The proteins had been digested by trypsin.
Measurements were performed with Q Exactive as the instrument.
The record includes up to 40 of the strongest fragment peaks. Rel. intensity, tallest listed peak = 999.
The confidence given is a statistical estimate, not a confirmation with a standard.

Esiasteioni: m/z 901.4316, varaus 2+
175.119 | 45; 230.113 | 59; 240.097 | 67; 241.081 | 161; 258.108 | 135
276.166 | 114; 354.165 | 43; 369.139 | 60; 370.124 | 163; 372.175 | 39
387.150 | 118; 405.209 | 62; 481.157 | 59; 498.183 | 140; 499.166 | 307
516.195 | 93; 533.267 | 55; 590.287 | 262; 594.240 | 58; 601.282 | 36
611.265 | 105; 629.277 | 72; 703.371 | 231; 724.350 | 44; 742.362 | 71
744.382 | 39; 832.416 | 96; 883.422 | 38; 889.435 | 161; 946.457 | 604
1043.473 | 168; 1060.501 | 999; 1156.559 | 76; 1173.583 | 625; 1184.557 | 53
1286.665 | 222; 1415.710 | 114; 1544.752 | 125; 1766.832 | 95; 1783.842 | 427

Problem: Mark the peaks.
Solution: y1 at 175.119, y2 at 276.166, y3 at 405.209, y4 at 533.267, y5 at 590.287, y6 at 703.371, y7 at 832.416, y8 at 889.435, y9 at 946.457, y10 at 1060.501, y11 at 1173.583, y12 at 1286.665, y13 at 1415.710, y14 at 1544.752, b2 at 258.108, b3 at 387.150, b4 at 516.195, b5 at 629.277, b6 at 742.362, y10-NH3 at 1043.473, y11-NH3 at 1156.559, b2-H2O at 240.097, b2-NH3 at 241.081, b3-H2O at 369.139, b3-NH3 at 370.124, b4-H2O at 498.183, b4-NH3 at 499.166, b5-H2O at 611.265, b6-H2O at 724.350, a2 at 230.113, a5 at 601.282, internal-EEL-H2O at 354.165, internal-EEL at 372.175

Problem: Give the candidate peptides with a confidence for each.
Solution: QEEELLNGGEIGQETR, 0.99

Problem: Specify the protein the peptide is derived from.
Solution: Aspartyl/glutamyl-tRNA(Asn/Gln) amidotransferase subunit B (gatB, P64201), residues 231 to 246.

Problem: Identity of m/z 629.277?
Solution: m/z 629.277 is labelled b5, which refers to the first 5 residues (QEEEL), charge 1+.

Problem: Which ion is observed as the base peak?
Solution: m/z 1060.501 is identified as y10, representing the last 10 residues (NGGEIGQETR), charge 1+.